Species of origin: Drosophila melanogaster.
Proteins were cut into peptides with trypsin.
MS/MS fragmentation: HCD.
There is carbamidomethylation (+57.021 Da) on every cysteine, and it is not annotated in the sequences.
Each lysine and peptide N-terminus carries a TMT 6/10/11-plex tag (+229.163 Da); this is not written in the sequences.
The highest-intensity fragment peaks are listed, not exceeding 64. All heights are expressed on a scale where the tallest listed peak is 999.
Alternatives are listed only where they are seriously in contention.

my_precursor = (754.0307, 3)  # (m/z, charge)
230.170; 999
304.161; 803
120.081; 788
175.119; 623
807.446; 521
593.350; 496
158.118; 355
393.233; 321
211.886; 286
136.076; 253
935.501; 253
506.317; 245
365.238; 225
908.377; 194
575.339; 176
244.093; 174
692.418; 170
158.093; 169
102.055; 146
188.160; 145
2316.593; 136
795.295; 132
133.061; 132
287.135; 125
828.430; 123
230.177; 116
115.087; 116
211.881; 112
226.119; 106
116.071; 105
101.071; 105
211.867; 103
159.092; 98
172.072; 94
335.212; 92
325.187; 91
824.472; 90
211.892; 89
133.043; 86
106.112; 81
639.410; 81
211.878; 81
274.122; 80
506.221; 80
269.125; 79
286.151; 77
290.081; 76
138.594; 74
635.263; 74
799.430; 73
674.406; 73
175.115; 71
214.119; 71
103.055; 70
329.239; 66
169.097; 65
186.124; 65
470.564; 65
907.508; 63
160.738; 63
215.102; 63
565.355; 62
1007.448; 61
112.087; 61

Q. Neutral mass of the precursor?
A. M = (m/z − 1.00728) × 3 = 2259.070 Da.

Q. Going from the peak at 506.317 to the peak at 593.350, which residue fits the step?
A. Gap: 87.033 | Match: serine (S) | Residue mass: 87.032

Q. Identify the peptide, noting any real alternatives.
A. YLSVDQFGNVLCESDER (prob. 99%)

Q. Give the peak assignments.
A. {"175.119": "y1", "304.161": "y2", "506.221": "y4", "635.263": "y5", "795.295": "y6", "908.377": "y7", "1007.448": "y8", "393.233": "b1", "506.317": "b2", "593.350": "b3", "692.418": "b4", "807.446": "b5", "935.501": "b6", "158.093": "y1-NH3", "286.151": "y2-H2O", "287.135": "y2-NH3", "575.339": "b3-H2O", "674.406": "b4-H2O", "365.238": "a1", "565.355": "a3", "907.508": "a6", "172.072": "int. GN", "186.124": "int. NV-CO", "214.119": "int. NV", "215.102": "int. VD", "244.093": "int. DQ", "274.122": "int. LC", "290.081": "int. CE", "101.071": "imm Q", "102.055": "imm E", "112.087": "imm R-NH3", "120.081": "imm F", "133.043": "imm C(cam)", "136.076": "imm Y", "230.170": "cleaved tag"}

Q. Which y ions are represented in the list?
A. y1, y2, y4, y5, y6, y7 and y8.